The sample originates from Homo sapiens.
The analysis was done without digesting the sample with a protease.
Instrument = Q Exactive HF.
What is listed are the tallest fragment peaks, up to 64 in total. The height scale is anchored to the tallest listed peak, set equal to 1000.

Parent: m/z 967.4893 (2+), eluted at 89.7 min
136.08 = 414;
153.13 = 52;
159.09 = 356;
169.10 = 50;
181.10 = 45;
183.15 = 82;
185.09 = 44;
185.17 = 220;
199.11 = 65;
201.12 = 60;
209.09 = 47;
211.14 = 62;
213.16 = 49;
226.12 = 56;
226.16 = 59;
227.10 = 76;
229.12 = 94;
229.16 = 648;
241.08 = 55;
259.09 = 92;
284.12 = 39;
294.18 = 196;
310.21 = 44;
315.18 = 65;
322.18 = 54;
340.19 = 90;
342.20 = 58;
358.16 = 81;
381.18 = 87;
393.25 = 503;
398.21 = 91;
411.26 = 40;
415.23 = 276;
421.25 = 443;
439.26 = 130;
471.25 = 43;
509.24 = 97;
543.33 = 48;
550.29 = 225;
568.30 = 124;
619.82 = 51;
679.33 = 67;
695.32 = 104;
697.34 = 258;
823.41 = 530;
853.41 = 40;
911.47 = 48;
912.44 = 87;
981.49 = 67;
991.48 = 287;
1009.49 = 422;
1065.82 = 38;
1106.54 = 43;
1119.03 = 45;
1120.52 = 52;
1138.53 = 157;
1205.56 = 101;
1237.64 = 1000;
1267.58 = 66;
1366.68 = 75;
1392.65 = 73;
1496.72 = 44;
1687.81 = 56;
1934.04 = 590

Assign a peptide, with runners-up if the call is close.
EPLVEEPPADQWKWPI 0.99

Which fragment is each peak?
229.16 is y2, 415.23 is y3, 543.33 is y4, 1237.64 is y10, 1366.68 is y11, 227.10 is b2, 340.19 is b3, 439.26 is b4, 568.30 is b5, 697.34 is b6, 1205.56 is b11, 853.41 is b14(2+), 211.14 is y2-H2O, 209.09 is b2-H2O, 322.18 is b3-H2O, 421.25 is b4-H2O, 550.29 is b5-H2O, 679.33 is b6-H2O, 1687.81 is b14-H2O, 199.11 is a2, 411.26 is a4, 169.10 is int PA, 185.17 is int LV-CO, 201.12 is int VE-CO, 213.16 is int LV, 229.12 is int VE, 241.08 is int EE-H2O, 259.09 is int EE, 284.12 is int PAD, 310.21 is int PLV, 315.18 is int WK, 342.20 is int LVE, 358.16 is int VEE, 381.18 is int PPAD, 471.25 is int LVEE, 509.24 is int PPADQ, 695.32 is int PPADQW, 159.09 is immonium W

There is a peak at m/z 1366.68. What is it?
m/z 1366.68 is assigned as y11, that is, the last 11 residues (EPPADQWKWPI), charge 1+.

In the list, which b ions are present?
b2, b3, b4, b5, b6, b11 and b14.